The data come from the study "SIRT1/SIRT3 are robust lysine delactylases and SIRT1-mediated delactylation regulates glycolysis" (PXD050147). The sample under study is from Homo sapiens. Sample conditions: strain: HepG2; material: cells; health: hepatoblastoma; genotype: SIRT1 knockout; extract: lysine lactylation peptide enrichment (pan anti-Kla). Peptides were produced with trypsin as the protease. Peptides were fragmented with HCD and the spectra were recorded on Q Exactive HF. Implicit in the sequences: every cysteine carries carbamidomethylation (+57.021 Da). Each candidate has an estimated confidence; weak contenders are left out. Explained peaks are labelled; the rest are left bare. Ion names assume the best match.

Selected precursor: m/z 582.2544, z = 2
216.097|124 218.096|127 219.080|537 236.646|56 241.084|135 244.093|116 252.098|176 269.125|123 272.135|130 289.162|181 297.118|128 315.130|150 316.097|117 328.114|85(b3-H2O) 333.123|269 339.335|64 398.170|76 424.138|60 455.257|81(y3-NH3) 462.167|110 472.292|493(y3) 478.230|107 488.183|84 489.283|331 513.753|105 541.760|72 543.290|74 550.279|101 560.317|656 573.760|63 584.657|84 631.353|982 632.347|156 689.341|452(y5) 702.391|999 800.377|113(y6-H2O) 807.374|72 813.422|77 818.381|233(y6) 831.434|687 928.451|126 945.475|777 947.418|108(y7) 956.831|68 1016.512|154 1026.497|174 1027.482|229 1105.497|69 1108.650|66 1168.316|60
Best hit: ESEEGCPK[+72.0211]R
Reliability: weak, 40%
Could also be: n/a